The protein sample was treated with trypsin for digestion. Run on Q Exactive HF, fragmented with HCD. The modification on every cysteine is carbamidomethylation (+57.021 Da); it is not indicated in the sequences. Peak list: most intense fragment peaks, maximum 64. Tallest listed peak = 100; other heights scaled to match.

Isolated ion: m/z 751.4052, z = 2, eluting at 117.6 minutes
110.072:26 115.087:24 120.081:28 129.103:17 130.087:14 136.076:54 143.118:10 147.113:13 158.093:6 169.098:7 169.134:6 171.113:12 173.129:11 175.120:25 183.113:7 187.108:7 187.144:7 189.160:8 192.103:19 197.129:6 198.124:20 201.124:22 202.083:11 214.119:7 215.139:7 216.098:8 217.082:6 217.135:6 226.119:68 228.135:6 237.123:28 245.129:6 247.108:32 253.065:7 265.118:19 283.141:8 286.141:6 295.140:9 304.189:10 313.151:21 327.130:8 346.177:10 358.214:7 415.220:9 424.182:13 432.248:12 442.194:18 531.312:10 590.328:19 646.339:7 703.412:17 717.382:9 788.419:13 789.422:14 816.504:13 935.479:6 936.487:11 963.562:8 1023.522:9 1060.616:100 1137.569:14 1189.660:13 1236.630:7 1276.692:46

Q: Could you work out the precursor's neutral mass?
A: A neutral mass of 1500.796 Da follows from (m/z − 1.00728) × 2.

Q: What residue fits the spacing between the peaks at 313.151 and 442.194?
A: With a residue mass of 129.043, glutamate (E) matches the gap of 129.043.

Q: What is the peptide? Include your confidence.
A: PQSEPFLISASVAR (near certain)

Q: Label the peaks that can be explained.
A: imm F 120.081, internal VA-CO 143.118, y1-NH3 158.093, internal SV-H2O 169.098, internal VA 171.113, internal IS-CO 173.129, y1 175.120, internal IS-H2O 183.113, internal SV 187.108, a2 198.124, internal IS 201.124, internal QS 216.098, internal SE 217.082, internal PF-CO 217.135, b2 226.119, internal PF 245.129, b3-H2O 295.140, b3 313.151, internal PFL 358.214, b4-H2O 424.182, b4 442.194, y6 590.328, y7 703.412, y9 963.562, y10 1060.616, y11 1189.660, y12 1276.692

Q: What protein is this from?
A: Copper transport protein (CELE_F27C1.2, Q6BEW1, Caenorhabditis elegans), residues 167 to 180.

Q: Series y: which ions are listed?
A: y1, y6, y7, y9, y10, y11 and y12.